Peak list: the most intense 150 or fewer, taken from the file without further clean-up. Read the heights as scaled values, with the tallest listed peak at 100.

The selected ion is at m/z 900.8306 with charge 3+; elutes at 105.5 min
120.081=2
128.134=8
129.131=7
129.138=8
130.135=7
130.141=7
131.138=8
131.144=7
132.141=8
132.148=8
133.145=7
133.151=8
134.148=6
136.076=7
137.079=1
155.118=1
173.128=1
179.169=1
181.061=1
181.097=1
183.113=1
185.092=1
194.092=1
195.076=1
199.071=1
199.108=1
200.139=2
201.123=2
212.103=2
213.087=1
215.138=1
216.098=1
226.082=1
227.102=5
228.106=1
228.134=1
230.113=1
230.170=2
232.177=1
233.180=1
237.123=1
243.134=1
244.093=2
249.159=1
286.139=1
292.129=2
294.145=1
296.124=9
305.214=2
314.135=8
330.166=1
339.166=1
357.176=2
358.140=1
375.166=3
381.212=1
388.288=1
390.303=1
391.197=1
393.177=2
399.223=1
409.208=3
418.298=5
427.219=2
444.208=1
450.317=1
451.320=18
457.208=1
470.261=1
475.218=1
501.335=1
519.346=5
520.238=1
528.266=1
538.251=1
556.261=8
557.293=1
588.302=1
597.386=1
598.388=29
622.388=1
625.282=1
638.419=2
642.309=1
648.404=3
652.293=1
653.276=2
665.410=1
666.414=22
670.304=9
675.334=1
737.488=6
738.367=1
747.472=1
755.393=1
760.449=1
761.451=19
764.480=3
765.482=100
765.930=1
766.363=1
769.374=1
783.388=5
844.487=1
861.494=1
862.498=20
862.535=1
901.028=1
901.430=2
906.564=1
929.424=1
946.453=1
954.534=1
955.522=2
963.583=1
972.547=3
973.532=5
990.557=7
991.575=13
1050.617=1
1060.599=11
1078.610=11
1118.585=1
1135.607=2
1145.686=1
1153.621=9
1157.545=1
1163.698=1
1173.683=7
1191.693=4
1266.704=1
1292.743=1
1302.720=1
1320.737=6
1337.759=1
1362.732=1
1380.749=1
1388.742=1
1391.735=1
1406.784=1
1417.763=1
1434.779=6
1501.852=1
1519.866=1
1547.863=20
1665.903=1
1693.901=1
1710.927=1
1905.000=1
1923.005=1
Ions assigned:
451.320	y1
598.388	y2
761.451	y3
862.498	y4
990.557	y5
1153.621	y6
1266.704	y7
1380.749	y8
755.393	y9 2+
418.298	b1
519.346	b2
666.414	b3
765.482	b4
862.535	b5
991.575	b6
1078.610	b7
1191.693	b8
1320.737	b9
1434.779	b10
1547.863	b11
1710.927	b12
844.487	y4-H2O
972.547	y5-H2O
973.532	y5-NH3
1135.607	y6-H2O
1362.732	y8-H2O
501.335	b2-H2O
648.404	b3-H2O
747.472	b4-H2O
1060.599	b7-H2O
1173.683	b8-H2O
1302.720	b9-H2O
1417.763	b10-NH3
1693.901	b12-NH3
1923.005	b14-NH3
390.303	a1
638.419	a3
737.488	a4
963.583	a6
1050.617	a7
1163.698	a8
1292.743	a9
1406.784	a10
1519.866	a11
173.128	internal SL-CO
183.113	internal SL-H2O
199.108	internal PE-CO
200.139	internal NL-CO
201.123	internal SL
212.103	internal QT-H2O
215.138	internal LE-CO
216.098	internal EN-CO
226.082	internal EN-H2O
227.102	internal PE
228.134	internal NL
230.113	internal QT
243.134	internal LE
244.093	internal EN
292.129	internal YQ
296.124	internal PES-H2O
314.135	internal PES
330.166	internal ESL
339.166	internal LEN-H2O
357.176	internal LEN
375.166	internal YQT-H2O
391.197	internal NLY
393.177	internal YQT
427.219	internal PESL
444.208	internal SLEN
470.261	internal LENL
520.238	internal ENLY
556.261	internal PESLE
670.304	internal PESLEN
120.081	imm. F
136.076	imm. Y
305.214	cleaved tag
128.134	reporter ion
129.131	reporter ion
129.138	reporter ion
130.135	reporter ion
130.141	reporter ion
131.138	reporter ion
131.144	reporter ion
132.141	reporter ion
132.148	reporter ion
133.145	reporter ion
133.151	reporter ion
134.148	reporter ion
137.079	imm. Y iso1
228.106	internal PE iso1
Proposed peptides:
#1 [TMTpro]-LTFVPESLENLYQTYFK[TMTpro] (confidence 99%)
Modifications: a TMTpro tag on the N-terminus and a TMTpro tag on K17
Theoretical neutral mass: 2699.4708 Da
Mass error: -0.3 ppm
Explained intensity: 90%
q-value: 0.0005
Protein match: Adenylate cyclase type 3 (Adcy3, P21932)
Location: 55-71
Species: Rattus norvegicus
Precursor neutral mass: 2699.470 Da

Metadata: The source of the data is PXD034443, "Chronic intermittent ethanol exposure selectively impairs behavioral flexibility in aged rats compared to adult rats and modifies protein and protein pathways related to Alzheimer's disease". The sample under study is from Rattus norvegicus. Experimental condition: material: hippocampus; time: aged (70 weeks old at start); tmt mix: ethanol gavage and water gavage rats; fraction: 5. Protease: trypsin. MS used: Q Exactive HF.